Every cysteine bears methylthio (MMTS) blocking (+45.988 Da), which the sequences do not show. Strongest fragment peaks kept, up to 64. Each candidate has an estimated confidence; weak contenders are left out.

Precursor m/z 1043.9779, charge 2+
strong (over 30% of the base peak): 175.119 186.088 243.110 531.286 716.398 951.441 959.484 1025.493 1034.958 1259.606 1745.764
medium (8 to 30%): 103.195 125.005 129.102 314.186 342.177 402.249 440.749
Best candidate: NAGVNDQENWNEGKENIR
Probability correct: 99%
Lower-ranked matches: none
Mods: none | Elemental formula: C85H131N29O33 | Theoretical neutral mass: 2085.9464 Da | Mass error: -2.5 ppm | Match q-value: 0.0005 | Stretches of unproven order: N1-A2, N5-E8, N9-W10, N11-E12, G13-K14, N16-I17
Explained peaks: [(175.119, "y1"), (186.088, "b2"), (243.110, "b3"), (342.177, "b4"), (402.249, "y3"), (531.286, "y4"), (716.398, "y6"), (951.441, "y16++"), (959.484, "y8"), (1034.958, "p-H2O++"), (1259.606, "y10"), (1745.764, "y14")]

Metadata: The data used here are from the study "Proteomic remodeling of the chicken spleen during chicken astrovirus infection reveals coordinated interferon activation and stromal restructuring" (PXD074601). Source species: Gallus gallus. Experimental condition: strain: specific-pathogen-free White Leghorn; material: spleen; time: 4 days post-infection. The enzyme used for digestion was trypsin. Data acquired on Q Exactive.